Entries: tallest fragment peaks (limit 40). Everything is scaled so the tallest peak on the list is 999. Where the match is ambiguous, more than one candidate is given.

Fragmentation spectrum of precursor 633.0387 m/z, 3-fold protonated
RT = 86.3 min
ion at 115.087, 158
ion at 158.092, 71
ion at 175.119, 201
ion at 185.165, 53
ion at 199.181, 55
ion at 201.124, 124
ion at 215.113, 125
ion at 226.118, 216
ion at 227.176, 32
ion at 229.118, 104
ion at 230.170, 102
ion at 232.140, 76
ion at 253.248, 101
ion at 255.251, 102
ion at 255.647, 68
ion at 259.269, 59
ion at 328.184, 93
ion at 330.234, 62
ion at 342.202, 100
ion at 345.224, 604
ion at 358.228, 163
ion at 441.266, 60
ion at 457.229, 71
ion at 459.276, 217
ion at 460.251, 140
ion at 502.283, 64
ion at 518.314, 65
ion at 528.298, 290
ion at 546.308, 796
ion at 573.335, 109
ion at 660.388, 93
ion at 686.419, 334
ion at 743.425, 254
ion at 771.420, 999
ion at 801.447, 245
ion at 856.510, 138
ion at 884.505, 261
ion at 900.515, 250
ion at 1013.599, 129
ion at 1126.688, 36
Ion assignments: y1 +R (175.119), y2 +G (232.140), y3 +I (345.224), y4 +D (460.251), y5 +L (573.335), y6 +L (686.419), y7 +D (801.447), y8 +V (900.515), y9 +I (1013.599), y10 +I (1126.688), b1 +[+229.1629]-Q (358.228), b2 +T (459.276), b3 +S (546.308), b5 +PQ (771.420), b6 +I (884.505), y1-NH3 (158.092), y2-NH3 (215.113), b2-H2O (441.266), b3-H2O (528.298), a1 (330.234), a3 (518.314), a5 (743.425), a6 (856.510), int II-CO (199.181), int DL-CO (201.124), int PQ (226.118), int II (227.176), int DL (229.118), int IVD (328.184), int DLL (342.202), int DLLD (457.229), tag ion (230.170)
First choice: [+229.1629]-QTSPQIIVDLLDIGR (confidence 99%)
PTMs: a TMT 6/10/11-plex tag on the N-terminus
Molecular formula: C81[13C]4H146N21[15N]O26
Theoretical neutral mass: 1896.0883 Da
Error: +3.1 ppm
Intensity explained: 90%
From protein: Peroxisomal fatty acid beta-oxidation multifunctional protein mfp2 (KIW84_014301, A0A9D5GZ09)
Organism: Pisum sativum
Order not shown by the fragments: P4-Q5

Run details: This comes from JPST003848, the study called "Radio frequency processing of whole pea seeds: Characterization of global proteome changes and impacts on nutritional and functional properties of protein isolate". Organism of origin: Lathyrus oleraceus subsp. oleraceus. Proteolysis was carried out with trypsin. Which instrument? Q Exactive.